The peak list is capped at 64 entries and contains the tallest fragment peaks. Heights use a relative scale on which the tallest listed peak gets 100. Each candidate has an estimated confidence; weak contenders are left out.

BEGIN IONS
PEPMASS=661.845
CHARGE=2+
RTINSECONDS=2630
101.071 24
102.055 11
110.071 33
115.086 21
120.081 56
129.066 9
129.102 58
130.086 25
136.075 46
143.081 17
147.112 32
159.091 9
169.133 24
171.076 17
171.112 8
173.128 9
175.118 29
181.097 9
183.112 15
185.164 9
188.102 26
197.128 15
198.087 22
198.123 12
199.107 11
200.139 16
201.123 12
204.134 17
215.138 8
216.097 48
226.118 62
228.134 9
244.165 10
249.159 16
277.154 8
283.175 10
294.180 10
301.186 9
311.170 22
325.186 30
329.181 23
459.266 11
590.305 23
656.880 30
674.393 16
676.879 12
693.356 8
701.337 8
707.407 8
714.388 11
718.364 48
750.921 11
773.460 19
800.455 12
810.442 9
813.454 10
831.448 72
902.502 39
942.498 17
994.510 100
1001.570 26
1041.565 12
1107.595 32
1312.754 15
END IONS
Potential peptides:
- NTLYLQM(ox)NS(-h2o)LK	0.85
- another sequence or form	0.15
Modified residues: oxidation on M7 and dehydration on S9
Matched intensity: 44%
Bond coverage: 6 of 10
From protein: Immunoglobulin heavy variable 3-15 (IGHV3-15, A0A0B4J1V0)
Position in protein: 98-108
Organism: Homo sapiens
Observed mass: 1321.675 Da
Peak annotations: {"Q immonium": 101.071, "y1-H2O": 129.102, "y1-NH3": 130.086, "Y immonium": 136.075, "y1": 147.112, "a2": 188.102, "b2-H2O": 198.087, "b2": 216.097, "a3": 301.186, "b3-H2O": 311.170, "b3": 329.181, "y5": 590.305, "y6-NH3": 701.337, "y6": 718.364, "y7": 831.448, "y8": 994.510, "y9": 1107.595}

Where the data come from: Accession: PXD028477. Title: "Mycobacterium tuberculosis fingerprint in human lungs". Organisms in this study: Homo sapiens and Mycobacterium tuberculosis H37Rv. Recorded for this sample: material: exhaled breath condensate; extract: total protein, trypsin digest. The digest was prepared with trypsin. The mass spectrometer was Q Exactive HF-X.